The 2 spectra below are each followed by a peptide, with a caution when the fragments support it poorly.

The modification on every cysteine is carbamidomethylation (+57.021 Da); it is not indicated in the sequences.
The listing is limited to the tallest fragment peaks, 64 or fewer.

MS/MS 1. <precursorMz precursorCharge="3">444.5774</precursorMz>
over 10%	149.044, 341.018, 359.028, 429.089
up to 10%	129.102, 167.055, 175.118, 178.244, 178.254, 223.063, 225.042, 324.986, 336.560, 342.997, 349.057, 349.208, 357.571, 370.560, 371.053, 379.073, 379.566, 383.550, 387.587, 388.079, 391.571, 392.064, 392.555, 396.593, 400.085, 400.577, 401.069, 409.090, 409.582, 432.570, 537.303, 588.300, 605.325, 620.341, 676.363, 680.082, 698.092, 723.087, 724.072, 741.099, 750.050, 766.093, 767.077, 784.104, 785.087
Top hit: ESKPLTAQQTTK
Match probability: 0.70
Explained peaks:
* 129.102 = y1-H2O
* 349.208 = y3
* 537.303 = b5-H2O
* 588.300 = y5-NH3
* 605.325 = y5
* 676.363 = y6

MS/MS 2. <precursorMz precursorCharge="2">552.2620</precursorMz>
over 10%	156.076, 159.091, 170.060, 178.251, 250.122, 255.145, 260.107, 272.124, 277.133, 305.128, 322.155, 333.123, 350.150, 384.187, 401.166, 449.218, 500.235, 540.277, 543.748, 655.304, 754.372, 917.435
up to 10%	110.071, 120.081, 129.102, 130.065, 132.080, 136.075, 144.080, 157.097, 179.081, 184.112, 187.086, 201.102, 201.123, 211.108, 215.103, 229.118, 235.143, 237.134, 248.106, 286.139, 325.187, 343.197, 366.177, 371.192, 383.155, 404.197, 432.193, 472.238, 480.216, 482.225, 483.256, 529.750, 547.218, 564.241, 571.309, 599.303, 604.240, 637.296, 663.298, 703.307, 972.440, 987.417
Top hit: WYVDGVEVH
Match probability: 0.99
Explained peaks:
* 110.071 = imm. H
* 129.102 = int(GV-CO)
* 136.075 = imm. Y
* 156.076 = y1
* 157.097 = int(GV)
* 159.091 = imm. W
* 201.123 = int(VE-CO)
* 211.108 = int(VE-H2O)
* 215.103 = int(VD)
* 229.118 = int(VE)
* 237.134 = y2-H2O
* 255.145 = y2
* 272.124 = int(VDG)
* 286.139 = int(GVE)
* 322.155 = a2
* 350.150 = b2
* 366.177 = y3-H2O
* 371.192 = int(VDGV)
* 384.187 = y3
* 401.166 = int(DGVE)
* 449.218 = b3
* 483.256 = y4
* 540.277 = y5
* 543.748 = precursor-NH3++
* 564.241 = b4
* 637.296 = y6-H2O
* 655.304 = y6
* 754.372 = y7
* 917.435 = y8

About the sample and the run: The sample under study is from Homo sapiens. Digestion enzyme: trypsin. Fragmentation was carried out by HCD, with Orbitrap Fusion Lumos as the instrument.